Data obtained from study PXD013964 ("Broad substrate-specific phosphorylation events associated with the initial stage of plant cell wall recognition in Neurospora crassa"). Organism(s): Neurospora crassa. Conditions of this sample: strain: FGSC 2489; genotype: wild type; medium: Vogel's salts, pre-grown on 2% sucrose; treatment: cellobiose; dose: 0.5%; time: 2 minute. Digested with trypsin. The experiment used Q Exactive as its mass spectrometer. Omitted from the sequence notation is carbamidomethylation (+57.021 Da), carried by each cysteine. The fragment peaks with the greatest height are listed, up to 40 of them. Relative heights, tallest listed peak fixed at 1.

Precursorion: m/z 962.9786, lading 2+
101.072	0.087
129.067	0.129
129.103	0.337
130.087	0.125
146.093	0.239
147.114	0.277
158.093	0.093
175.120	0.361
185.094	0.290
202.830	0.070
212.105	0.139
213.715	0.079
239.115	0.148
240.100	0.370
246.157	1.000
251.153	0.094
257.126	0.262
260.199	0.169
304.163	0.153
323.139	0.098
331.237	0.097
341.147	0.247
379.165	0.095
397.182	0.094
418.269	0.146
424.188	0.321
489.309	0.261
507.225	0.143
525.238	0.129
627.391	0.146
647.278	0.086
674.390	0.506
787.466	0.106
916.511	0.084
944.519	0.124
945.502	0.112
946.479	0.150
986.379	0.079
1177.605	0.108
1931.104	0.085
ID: QQTTTTSSSSEIGQASALK - 0.99
Modifications: none
Chemical formula: C77H133N23O34
Explained intensity: 44%
Precursor neutral mass: 1923.943 Da
Residues whose order the peaks leave open: T3-S7, G13-Q14
Fragment ions:
- 147.114: y1 +K
- 260.199: y2 +L
- 331.237: y3 +A
- 418.269: y4 +S
- 489.309: y5 +A
- 674.390: y7 +GQ
- 787.466: y8 +I
- 916.511: y9 +E
- 1177.605: y12 +SSS
- 257.126: b2 +QQ
- 129.103: y1-H2O
- 130.087: y1-NH3
- 239.115: b2-H2O
- 240.100: b2-NH3
- 341.147: b3-NH3
- 101.072: a1